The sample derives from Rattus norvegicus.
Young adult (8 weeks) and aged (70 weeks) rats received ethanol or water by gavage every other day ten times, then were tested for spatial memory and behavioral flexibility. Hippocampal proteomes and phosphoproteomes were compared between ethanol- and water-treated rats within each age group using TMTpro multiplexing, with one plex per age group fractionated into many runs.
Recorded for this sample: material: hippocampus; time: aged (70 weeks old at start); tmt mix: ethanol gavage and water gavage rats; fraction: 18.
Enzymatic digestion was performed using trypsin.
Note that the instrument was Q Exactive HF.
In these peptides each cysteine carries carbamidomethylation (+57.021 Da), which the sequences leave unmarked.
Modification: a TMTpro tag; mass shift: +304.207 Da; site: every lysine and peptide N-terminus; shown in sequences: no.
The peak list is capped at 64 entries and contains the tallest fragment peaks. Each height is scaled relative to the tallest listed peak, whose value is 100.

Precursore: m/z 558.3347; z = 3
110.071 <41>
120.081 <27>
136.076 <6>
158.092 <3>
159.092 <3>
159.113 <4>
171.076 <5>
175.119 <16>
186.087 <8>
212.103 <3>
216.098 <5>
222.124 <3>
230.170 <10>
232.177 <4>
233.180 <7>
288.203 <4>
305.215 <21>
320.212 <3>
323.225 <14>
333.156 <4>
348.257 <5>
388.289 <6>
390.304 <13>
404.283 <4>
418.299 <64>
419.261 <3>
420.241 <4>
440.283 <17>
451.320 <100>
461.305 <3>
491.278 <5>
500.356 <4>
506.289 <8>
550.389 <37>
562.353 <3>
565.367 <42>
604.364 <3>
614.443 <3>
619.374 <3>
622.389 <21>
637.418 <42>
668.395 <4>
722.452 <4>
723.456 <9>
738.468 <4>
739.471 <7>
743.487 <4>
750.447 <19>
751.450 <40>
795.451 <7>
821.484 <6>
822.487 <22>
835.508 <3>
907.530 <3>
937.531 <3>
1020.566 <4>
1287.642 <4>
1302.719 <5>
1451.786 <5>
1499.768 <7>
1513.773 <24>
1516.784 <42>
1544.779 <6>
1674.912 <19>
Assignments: y1 +K at 451.320, y2 +V at 550.389, y3 +S at 637.418, y4 +T at 738.468, b1 +I at 418.299, b2 +F at 565.367, b3 +G at 622.389, b4 +Q at 750.447, b5 +A at 821.484, a1 at 390.304, a4 at 722.452, GQ-CO internal at 158.092, GQ internal at 186.087, NT internal at 216.098, FGQ internal at 333.156, imm(F) at 120.081, tag ion at 305.215
Call: IFGQANTSVK
Chance of being right: 99%
Mods: only the fixed ones
Mass error: +1.1 ppm
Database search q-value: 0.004
Taxon: Rattus norvegicus